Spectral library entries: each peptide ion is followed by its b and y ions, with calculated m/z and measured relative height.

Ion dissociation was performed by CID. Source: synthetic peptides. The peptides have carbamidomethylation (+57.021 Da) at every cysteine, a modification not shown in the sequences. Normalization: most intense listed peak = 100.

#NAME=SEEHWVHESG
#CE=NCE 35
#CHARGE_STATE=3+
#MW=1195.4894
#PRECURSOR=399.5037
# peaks
714.321: 8 y6
561.236: 11 b9(2+)
555.236: 26 y9(2+)
528.241: 7 y5
517.720: 26 b8(2+)
490.715: 100 y8(2+)
483.183: 13 b4
453.199: 27 b7(2+)
429.173: 4 y4
426.193: 9 y7(2+)
384.669: 9 b6(2+)
357.664: 12 y6(2+)
346.124: 2 b3
335.135: 4 b5(2+)
292.114: 2 y3
242.095: 3 b4(2+)
217.082: 27 b2
215.090: 2 y4(2+)
163.071: 3 y2

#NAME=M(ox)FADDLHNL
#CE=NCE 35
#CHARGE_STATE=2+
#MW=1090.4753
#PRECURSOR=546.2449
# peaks
960.388: 1 b8
944.447: 8 y8
846.345: 13 b7
797.379: 100 y7
726.342: 63 y6
709.286: 9 b6
611.315: 16 y5
596.202: 24 b5
496.288: 37 y4
481.175: 40 b4
472.727: 5 y8(2+)
423.676: 5 b7(2+)
399.193: 2 y7(2+)
383.204: 19 y3
366.148: 34 b3
295.111: 48 b2
246.145: 7 y2

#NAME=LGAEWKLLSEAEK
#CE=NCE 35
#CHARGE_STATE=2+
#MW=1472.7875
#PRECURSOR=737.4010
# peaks
1327.689: 21 b12
1303.689: 1 y11
1232.652: 6 y10
1198.647: 12 b11
1127.609: 19 b10
1103.609: 67 y9
998.567: 15 b9
917.530: 76 y8
911.535: 35 b8
798.451: 28 b7
789.435: 100 y7
685.367: 19 b6
680.859: 51 y12(2+)
676.351: 54 y6
664.348: 9 b12(2+)
652.348: 37 y11(2+)
616.830: 14 y10(2+)
599.827: 5 b11(2+)
564.308: 15 b10(2+)
563.267: 73 y5
557.272: 28 b5
552.308: 6 y9(2+)
476.235: 13 y4
459.269: 1 y8(2+)
456.271: 1 b8(2+)
371.193: 14 b4
347.193: 19 y3
343.187: 5 b6(2+)
276.155: 6 y2
242.150: 4 b3

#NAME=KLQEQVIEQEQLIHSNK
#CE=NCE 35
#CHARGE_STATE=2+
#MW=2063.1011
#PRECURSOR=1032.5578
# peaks
1803.960: 1 b15
1716.928: 12 b14
1694.871: 6 y14
1579.869: 46 b13
1565.828: 9 y13
1466.785: 18 b12
1437.770: 13 y12
1353.701: 11 b11
1338.701: 34 y11
1225.642: 41 b10
1096.575: 30 y9
968.541: 100 b8
959.505: 33 b16(2+)
911.968: 8 y15(2+)
902.484: 16 b15(2+)
858.968: 15 b14(2+)
847.939: 2 y14(2+)
839.473: 29 y7
726.414: 10 b6
719.388: 2 y12(2+)
711.415: 12 y6
677.354: 1 b11(2+)
627.346: 3 b5
613.312: 2 y10(2+)
598.331: 16 y5
499.287: 4 b4
485.247: 27 y4
370.245: 2 b3
348.188: 8 y3

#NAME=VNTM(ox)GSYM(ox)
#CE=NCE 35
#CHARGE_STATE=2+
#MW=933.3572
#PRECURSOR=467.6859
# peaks
769.319: 33 b7
721.253: 58 y6
606.255: 100 b6
462.202: 33 b4
416.149: 25 y3
329.117: 92 y2
315.166: 8 b3
214.119: 25 b2
166.053: 50 y1

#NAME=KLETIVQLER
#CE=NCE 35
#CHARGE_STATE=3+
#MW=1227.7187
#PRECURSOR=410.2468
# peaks
812.488: 6 b7
684.429: 31 b6
644.373: 11 y5
585.361: 100 b5
545.304: 85 y4
527.811: 12 b9(2+)
472.277: 9 b4
463.289: 15 b8(2+)
429.756: 4 y7(2+)
417.246: 62 y3
379.232: 1 y6(2+)
371.229: 5 b3
342.718: 70 b6(2+)
322.690: 48 y5(2+)
304.162: 21 y2
293.184: 5 b5(2+)
273.156: 27 y4(2+)
236.642: 1 b4(2+)
209.126: 6 y3(2+)
175.119: 6 y1

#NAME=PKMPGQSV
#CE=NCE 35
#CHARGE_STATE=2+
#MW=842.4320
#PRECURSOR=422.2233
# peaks
746.387: 24 y7
726.360: 9 b7
639.328: 52 b6
618.292: 68 y6
511.270: 4 b5
487.251: 100 y5
454.248: 6 b4
390.198: 8 y4
363.684: 52 b7(2+)
357.195: 81 b3
333.177: 3 y3
320.168: 7 b6(2+)
227.628: 5 b4(2+)
226.155: 49 b2
205.118: 40 y2

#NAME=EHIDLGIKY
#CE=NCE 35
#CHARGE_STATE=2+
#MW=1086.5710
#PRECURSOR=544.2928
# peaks
906.504: 11 b8
821.477: 75 y7
778.409: 100 b7
708.393: 56 y6
665.325: 12 b6
608.304: 10 b5
593.366: 48 y5
495.220: 18 b4
480.282: 66 y4
453.756: 10 b8(2+)
423.260: 6 y3
380.193: 19 b3
310.176: 62 y2
267.109: 25 b2
182.081: 19 y1

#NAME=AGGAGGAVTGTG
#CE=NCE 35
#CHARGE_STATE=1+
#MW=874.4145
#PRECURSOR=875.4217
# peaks
800.390: 100 b11
747.363: 29 y10
699.342: 37 b10
690.342: 6 y9
642.321: 18 b9
562.283: 33 y7
541.273: 71 b8
505.262: 8 y6
442.204: 12 b7
434.225: 8 y5
314.146: 4 b5

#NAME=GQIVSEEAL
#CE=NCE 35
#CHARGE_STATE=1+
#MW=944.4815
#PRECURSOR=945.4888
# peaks
814.394: 100 b8
760.409: 5 y7
743.357: 28 b7
647.325: 6 y6
614.314: 11 b6
548.256: 7 y5
485.272: 2 b5
398.240: 3 b4
299.171: 1 b3